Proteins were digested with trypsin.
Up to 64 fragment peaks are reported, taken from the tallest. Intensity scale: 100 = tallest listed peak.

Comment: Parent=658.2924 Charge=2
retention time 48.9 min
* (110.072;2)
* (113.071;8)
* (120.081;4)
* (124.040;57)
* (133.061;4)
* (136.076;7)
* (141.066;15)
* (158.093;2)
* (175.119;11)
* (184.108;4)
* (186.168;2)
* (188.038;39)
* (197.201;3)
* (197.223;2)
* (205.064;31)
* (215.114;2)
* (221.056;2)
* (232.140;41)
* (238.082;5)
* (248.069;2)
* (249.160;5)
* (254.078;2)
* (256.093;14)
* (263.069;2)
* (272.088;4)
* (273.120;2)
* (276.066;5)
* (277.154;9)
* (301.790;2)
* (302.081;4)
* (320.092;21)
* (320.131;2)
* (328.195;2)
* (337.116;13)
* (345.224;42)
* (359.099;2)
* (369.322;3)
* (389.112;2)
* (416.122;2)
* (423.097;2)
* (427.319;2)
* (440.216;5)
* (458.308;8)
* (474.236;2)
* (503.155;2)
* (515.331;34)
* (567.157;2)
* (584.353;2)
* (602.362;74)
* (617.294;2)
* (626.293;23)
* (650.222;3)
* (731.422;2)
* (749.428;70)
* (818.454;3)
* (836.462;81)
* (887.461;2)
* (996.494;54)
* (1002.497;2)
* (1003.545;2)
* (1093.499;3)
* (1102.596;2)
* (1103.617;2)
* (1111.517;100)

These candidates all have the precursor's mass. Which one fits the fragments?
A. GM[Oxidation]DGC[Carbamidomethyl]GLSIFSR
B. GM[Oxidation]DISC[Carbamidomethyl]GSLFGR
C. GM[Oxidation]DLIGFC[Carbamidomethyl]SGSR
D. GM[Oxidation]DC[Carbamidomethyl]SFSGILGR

D
The matched b and y ions number 5 for A, 6 for B, 5 for C and 13 for D.

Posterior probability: 0.99
Explained peaks: y(1) (175.12); y(2) (232.14); y(3) (345.22); y(4) (458.31); y(5) (515.33); y(6) (602.36); y(7) (749.43); y(8) (836.46); y(9) (996.49); y(10) (1111.52); b(2) (205.06); b(3) (320.09); b(5) (567.16); y(1)-NH3 (158.09); y(2)-NH3 (215.11); y(3)-NH3 (328.20); y(6)-H2O (584.35); y(7)-H2O (731.42); y(8)-H2O (818.45); b(2)-CH4SO (141.07); b(3)-CH4SO (256.09); b(3)-H2O (302.08); b(4)-CH4SO (416.12); b(5)-CH4SO (503.16); b(6)-CH4SO (650.22); prec-CH4SO(2+) (626.29); internal C[Carbamidomethyl]S (248.07); internal M[Oxidation]D (263.07); internal DC[Carbamidomethyl] (276.07); internal M[Oxidation]DC[Carbamidomethyl] (423.10); imm F (120.08)